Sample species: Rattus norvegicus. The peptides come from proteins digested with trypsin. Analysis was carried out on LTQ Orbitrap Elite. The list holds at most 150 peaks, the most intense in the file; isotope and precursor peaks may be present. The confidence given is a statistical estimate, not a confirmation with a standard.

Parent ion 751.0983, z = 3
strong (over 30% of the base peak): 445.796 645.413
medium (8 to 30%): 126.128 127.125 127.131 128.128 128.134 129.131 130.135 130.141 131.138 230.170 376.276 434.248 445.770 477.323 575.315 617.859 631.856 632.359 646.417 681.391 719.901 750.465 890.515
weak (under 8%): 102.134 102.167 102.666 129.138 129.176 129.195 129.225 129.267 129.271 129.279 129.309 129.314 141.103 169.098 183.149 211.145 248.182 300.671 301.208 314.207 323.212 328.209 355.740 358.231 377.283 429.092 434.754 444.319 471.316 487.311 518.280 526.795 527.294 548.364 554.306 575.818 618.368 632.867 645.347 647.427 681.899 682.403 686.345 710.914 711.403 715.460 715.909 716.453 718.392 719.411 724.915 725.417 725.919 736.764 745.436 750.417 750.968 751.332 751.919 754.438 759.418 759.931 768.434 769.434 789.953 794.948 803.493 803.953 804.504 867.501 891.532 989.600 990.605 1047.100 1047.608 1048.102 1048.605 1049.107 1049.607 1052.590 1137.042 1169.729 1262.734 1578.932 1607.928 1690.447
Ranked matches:
1. [TMT6plex]-ATPRPDANPLVSSAPATK[TMT6plex] | confident
Modified residues: a TMT 6/10/11-plex tag on the N-terminus and a TMT 6/10/11-plex tag on K18; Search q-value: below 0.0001; Precursor neutral mass: 2250.273 Da
Assignments:
  376.276 y1
  477.323 y2
  548.364 y3
  645.413 y4
  323.212 y4^2
  716.453 y5
  803.493 y6
  890.515 y7
  445.770 y7^2
  989.600 y8
  301.208 b1
  328.209 b4^2
  867.501 b6
  434.248 b6^2
  1052.590 b8
  526.795 b8^2
  575.315 b9^2
  1262.734 b10
  631.856 b10^2
  681.391 b11^2
  724.915 b12^2
  768.434 b13^2
  803.953 b14^2
  314.207 y4-18^2
  789.953 y14-18^2
  518.280 b8-17^2
  715.909 b12-18^2
  759.418 b13-18^2
  794.948 b14-18^2
  471.316 a3
  745.436 parent-17^3
  141.103 int AP-28
  169.098 int AP
  183.149 int PL-28
  211.145 int PL
  230.170 intact tag
  126.128 reporter
  127.125 reporter
  127.131 reporter
  128.128 reporter
  128.134 reporter
  129.131 reporter
  129.138 reporter
  130.135 reporter
  130.141 reporter
  131.138 reporter
  377.283 y1 iso1
  527.294 b8^2 iso1
  575.818 b9^2 iso1
  632.359 b10^2 iso1
  646.417 y4 iso1
  681.899 b11^2 iso1
  682.403 b11^2 iso2
  725.417 b12^2 iso1
  725.919 b12^2 iso2
  804.504 y6 iso1
  990.605 y8 iso1